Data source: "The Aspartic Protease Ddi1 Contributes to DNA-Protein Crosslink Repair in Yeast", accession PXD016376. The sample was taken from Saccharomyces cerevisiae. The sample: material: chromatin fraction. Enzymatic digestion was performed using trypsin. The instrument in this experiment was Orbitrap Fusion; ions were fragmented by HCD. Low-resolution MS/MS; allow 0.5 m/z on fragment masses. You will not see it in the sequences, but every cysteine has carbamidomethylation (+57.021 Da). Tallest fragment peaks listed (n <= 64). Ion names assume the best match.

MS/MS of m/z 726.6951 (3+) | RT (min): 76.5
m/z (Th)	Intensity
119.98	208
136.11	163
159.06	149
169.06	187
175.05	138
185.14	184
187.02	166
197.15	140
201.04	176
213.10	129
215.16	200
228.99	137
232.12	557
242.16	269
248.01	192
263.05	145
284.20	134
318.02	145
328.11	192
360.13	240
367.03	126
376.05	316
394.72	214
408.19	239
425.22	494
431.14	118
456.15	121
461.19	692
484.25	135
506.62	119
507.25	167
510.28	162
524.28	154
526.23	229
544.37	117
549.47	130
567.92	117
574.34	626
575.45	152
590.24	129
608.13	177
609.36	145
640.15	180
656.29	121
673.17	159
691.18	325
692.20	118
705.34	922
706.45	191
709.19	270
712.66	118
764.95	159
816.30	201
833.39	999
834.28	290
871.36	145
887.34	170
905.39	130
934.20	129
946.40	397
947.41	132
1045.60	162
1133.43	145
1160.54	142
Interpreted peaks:
175.05  y1 +R
232.12  y2 +G
360.13  y3 +Q
461.19  y4 +T
574.34  y5 +L
705.34  y6 +M
833.39  y7 +Q
946.40  y8 +I
1045.60  y9 +V
1160.54  y10 +D
248.01  b2 +SC
376.05  b3 +Q
507.25  b4 +M
608.13  b5 +T
709.19  b6 +T
905.39  b8 +PV
1133.43  b10 +ID
816.30  y7-NH3
590.24  b5-H2O
691.18  b6-H2O
887.34  b8-H2O
575.45  y5 M+1
706.45  y6 M+1
834.28  y7 M+1
947.41  y8 M+1
Putative peptide: SCQMTTPVIDVIQMLTQGR, probability 99%
Modifications: only the fixed ones; Elemental formula: C90H156N26O30S3; Monoisotopic mass: 2177.0643 Da; Matched intensity: 55%; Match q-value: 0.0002; Protein: 5'-AMP-activated protein kinase subunit gamma (SNF4, P12904); Precursor neutral mass: 2177.063 Da; Order taken from the database: S1-C2, P7-V8